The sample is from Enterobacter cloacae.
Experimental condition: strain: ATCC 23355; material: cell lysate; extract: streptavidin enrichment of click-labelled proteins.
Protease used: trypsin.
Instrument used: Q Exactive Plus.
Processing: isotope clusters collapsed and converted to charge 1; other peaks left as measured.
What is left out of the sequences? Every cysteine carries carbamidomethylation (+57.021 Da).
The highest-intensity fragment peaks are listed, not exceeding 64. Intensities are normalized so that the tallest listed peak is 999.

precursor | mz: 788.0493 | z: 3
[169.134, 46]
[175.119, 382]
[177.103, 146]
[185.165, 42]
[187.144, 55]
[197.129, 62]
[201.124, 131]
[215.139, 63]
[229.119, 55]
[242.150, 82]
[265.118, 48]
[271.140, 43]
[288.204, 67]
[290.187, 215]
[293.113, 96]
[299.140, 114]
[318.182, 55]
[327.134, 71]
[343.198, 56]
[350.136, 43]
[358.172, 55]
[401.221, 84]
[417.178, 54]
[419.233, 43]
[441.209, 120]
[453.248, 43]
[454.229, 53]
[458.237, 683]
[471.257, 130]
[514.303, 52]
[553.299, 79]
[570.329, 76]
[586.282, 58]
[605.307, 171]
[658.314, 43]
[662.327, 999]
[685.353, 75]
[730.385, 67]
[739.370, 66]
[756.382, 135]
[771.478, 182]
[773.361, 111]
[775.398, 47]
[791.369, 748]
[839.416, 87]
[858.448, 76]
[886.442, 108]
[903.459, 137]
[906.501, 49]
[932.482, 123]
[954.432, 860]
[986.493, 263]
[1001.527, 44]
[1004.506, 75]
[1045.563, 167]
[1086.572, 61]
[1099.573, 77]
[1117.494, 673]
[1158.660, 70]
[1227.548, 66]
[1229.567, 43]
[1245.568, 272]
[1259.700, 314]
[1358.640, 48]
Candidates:
* VGNSLVDAFTLQYYEGFPADR, probability 0.99
Mods: none
Elemental formula: C108H156N26O34
Precursor mass error: -0.7 ppm
Matched intensity: 71%
Cleavages seen: 14 of 20
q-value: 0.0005
Source protein: Bifunctional glucose-1-phosphatase/inositol phosphatase (agp, A0A7H8UID6)
Protein positions: 227-247
Precursor neutral mass: 2361.126 Da
Stretches of unproven order: V1-N3, A8-F9, L11-Q12, P18-D20
Annotation:
[169.134, 46] (n/a)
[175.119, 382] (y1)
[177.103, 146] (n/a)
[185.165, 42] (n/a)
[187.144, 55] (internal-TL-CO)
[197.129, 62] (internal-TL-H2O)
[201.124, 131] (internal-SL)
[215.139, 63] (internal-TL)
[229.119, 55] (n/a)
[242.150, 82] (internal-LQ)
[265.118, 48] (internal-YE-CO)
[271.140, 43] (b3)
[288.204, 67] (n/a)
[290.187, 215] (n/a)
[293.113, 96] (internal-YE)
[299.140, 114] (internal-YY-CO)
[318.182, 55] (n/a)
[327.134, 71] (internal-YY)
[343.198, 56] (internal-TLQ)
[350.136, 43] (internal-YEG)
[358.172, 55] (b4)
[401.221, 84] (n/a)
[417.178, 54] (n/a)
[419.233, 43] (n/a)
[441.209, 120] (y4-NH3)
[453.248, 43] (b5-H2O)
[454.229, 53] (b5-NH3)
[458.237, 683] (y4)
[471.257, 130] (b5)
[514.303, 52] (n/a)
[553.299, 79] (b6-NH3)
[570.329, 76] (b6)
[586.282, 58] (n/a)
[605.307, 171] (y5)
[658.314, 43] (n/a)
[662.327, 999] (y6)
[685.353, 75] (b7)
[730.385, 67] (n/a)
[739.370, 66] (b8-NH3)
[756.382, 135] (n/a)
[771.478, 182] (n/a)
[773.361, 111] (y7-H2O)
[775.398, 47] (n/a)
[791.369, 748] (y7)
[839.416, 87] (n/a)
[858.448, 76] (n/a)
[886.442, 108] (n/a)
[903.459, 137] (b9)
[906.501, 49] (n/a)
[932.482, 123] (n/a)
[954.432, 860] (y8)
[986.493, 263] (b10-H2O)
[1001.527, 44] (n/a)
[1004.506, 75] (b10)
[1045.563, 167] (n/a)
[1086.572, 61] (n/a)
[1099.573, 77] (b11-H2O)
[1117.494, 673] (y9)
[1158.660, 70] (n/a)
[1227.548, 66] (y10-H2O)
[1229.567, 43] (n/a)
[1245.568, 272] (n/a)
[1259.700, 314] (n/a)
[1358.640, 48] (y11)